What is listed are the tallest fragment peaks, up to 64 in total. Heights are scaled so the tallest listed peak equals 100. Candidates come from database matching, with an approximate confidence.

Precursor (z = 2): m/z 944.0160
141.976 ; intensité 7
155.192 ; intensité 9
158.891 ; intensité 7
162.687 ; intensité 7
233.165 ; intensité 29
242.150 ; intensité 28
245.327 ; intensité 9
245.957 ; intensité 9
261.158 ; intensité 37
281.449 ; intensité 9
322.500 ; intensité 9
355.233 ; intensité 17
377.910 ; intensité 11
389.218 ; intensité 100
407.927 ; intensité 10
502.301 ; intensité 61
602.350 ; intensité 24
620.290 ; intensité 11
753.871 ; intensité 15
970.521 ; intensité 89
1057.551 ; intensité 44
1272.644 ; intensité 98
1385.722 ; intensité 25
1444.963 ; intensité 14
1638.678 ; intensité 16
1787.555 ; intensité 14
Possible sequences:
1. FIQLLSQSPDGVLDLNK, fairly high
Chemical formula: C85H139N21O27 | Monoisotopic mass: 1886.0149 Da | Mass error: +1.3 ppm | Explained intensity: 78% | Cleavages seen: 7 of 16 | Protein: Transcription factor E2F3 (E2f3, O35261) | Protein positions: 182-198 | Species: Mus musculus
Assigned peaks: 233.17 a2 | 242.15 IQ internal | 261.16 b2 | 355.23 IQL internal | 389.22 b3 | 502.30 b4 | 602.35 y5 | 970.52 y9 | 1057.55 y10 | 1272.64 y12 | 1385.72 y13

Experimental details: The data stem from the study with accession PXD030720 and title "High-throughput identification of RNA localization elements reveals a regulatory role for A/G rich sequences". Species sampled: Mus musculus. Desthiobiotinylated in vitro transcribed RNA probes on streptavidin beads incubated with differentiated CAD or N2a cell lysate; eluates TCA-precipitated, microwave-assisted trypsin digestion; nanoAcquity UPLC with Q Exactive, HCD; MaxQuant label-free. Proteolytic enzyme: trypsin. Recorded on Q Exactive HF. Peaks come from MaxQuant's processed lists, in which most multiply charged fragments are given as 1+.